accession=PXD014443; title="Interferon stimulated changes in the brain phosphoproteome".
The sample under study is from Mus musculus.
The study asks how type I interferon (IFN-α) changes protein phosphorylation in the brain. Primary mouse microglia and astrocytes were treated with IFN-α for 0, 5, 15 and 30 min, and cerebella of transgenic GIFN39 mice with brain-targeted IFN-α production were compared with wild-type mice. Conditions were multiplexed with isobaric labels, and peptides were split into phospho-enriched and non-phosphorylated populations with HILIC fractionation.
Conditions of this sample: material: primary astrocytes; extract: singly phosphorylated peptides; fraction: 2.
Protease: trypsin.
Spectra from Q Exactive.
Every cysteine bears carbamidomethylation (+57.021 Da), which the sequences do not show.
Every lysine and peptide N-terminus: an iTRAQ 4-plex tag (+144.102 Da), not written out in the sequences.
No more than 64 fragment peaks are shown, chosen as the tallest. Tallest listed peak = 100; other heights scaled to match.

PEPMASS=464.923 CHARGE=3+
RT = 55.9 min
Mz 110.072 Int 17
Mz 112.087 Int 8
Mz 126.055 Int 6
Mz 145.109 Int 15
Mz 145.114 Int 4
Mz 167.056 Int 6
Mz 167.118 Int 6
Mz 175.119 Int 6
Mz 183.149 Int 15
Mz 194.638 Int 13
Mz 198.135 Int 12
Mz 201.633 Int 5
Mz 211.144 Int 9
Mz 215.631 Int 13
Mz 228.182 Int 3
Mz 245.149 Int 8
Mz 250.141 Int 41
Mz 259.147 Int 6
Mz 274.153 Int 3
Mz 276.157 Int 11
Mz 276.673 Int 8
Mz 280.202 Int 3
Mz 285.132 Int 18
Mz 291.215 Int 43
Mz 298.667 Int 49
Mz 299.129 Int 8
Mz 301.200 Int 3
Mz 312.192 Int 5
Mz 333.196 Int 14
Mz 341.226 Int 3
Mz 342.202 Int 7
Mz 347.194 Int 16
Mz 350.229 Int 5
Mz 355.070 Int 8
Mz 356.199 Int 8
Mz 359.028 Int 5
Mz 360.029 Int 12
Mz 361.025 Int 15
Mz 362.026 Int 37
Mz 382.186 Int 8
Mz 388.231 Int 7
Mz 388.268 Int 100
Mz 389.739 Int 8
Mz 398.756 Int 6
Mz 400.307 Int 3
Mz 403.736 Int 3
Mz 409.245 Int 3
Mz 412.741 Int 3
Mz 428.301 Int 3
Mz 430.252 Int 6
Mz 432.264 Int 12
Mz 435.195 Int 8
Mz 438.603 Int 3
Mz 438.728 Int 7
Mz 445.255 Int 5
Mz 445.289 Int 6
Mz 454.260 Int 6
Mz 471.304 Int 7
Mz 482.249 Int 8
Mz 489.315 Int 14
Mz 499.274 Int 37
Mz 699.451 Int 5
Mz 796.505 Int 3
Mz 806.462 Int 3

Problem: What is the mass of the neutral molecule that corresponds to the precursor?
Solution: The value is 1391.747 Da, the product of (m/z − 1.00728) and 3.

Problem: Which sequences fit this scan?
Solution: ERS[Phospho]PPLTPK
Posterior probability: 99%
Other possibilities: none found

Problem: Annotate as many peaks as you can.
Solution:
112.09 imm R-NH3
145.11 whole tag
183.15 int. PL-CO
194.64 y2++
211.14 int. PL
215.63 b2++
250.14 b3-H3PO4++
274.15 b1+
291.22 y1+
298.67 b4-H3PO4++
299.13 b3++
312.19 int. PLT
341.23 y5-H2O++
347.19 b5-H3PO4++
350.23 y5++
388.27 y2+
398.76 y6++
403.74 b6-H3PO4++
409.25 int. PPLT
430.25 b2+
432.26 precursor-H3PO4+++
454.26 b7-H3PO4++
471.30 y3-H2O+
489.32 y3+
499.27 b3-H3PO4+
699.45 y5+
796.51 y6+
806.46 b6-H3PO4+

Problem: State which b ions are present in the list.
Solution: b1, b2 and b3.